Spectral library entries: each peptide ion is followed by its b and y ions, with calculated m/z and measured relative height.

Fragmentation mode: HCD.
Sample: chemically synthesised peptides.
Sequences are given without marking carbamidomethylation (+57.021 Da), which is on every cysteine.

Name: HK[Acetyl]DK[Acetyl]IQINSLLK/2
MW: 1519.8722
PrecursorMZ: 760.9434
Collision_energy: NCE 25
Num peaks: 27
147.113 27 y1
260.197 30 y2
308.172 80 b2
373.281 4 y3
423.199 17 b3
460.313 12 y4
474.269 4 b7++
531.291 11 b8++
574.356 21 y5
574.807 38 b9++
593.304 18 b4
631.349 12 b10++
687.440 10 y6
687.891 6 b11++
692.414 68 y11++
706.388 36 b5
815.499 34 y7
834.447 30 b6
928.583 26 y8
947.531 22 b7
1061.574 11 b8
1098.688 23 y9
1148.606 14 b9
1213.715 100 y10
1261.690 30 b10
1374.774 28 b11
1383.821 21 y11

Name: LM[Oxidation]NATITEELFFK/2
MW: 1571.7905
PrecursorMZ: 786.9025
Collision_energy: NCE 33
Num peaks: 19
147.113 27 y1
261.127 100 b2
294.181 44 y2
375.170 54 b3
441.250 48 y3
446.207 34 b4
547.254 7 b5
554.334 34 y4
660.339 3 b6
683.376 24 y5
730.361 4 y12++
812.419 23 y6
913.467 85 y7
1019.471 7 b9
1026.551 58 y8
1127.598 87 y9
1132.555 3 b10
1198.635 35 y10
1312.678 81 y11

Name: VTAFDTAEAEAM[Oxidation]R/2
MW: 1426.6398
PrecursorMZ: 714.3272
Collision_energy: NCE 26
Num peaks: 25
175.119 14 y1
201.123 88 b2
272.160 34 b3
322.154 12 y2
393.191 40 y3
419.229 18 b4
447.703 4 y8++
505.216 2 y9++
522.234 38 y4
534.256 24 b5
578.751 16 y10++
593.271 68 y5
614.269 12 y11++
635.304 10 b6
664.793 12 y12++
706.341 8 b7
722.314 80 y6
793.351 74 y7
835.383 6 b8
894.399 70 y8
906.420 2 b9
1009.425 100 y9
1156.494 60 y10
1227.531 56 y11
1328.579 6 y12

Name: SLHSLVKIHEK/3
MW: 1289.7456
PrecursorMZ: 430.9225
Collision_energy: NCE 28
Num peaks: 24
147.113 9 y1
201.123 15 b2
207.111 2 y3++
263.653 7 y4++
276.155 8 y2
319.187 3 b6++
327.700 6 y5++
338.182 17 b3
377.235 4 y6++
413.214 19 y3
433.777 3 y7++
439.777 1 b8++
477.293 27 y8++
508.306 8 b9++
526.298 22 y4
538.298 11 b5
545.822 100 y9++
572.827 6 b10++
602.364 4 y10++
637.367 10 b6
654.393 15 y5
753.462 7 y6
866.546 6 y7
953.578 8 y8

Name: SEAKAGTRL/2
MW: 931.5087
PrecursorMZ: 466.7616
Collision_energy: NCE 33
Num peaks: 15
132.102 2 y1
217.082 43 b2
288.119 6 b3
323.206 16 y6++
358.724 29 y7++
389.251 2 y3
401.214 4 b8++
416.214 2 b4
423.246 3 y8++
446.272 38 y4
487.251 6 b5
517.309 100 y5
645.404 32 y6
716.441 43 y7
845.484 2 y8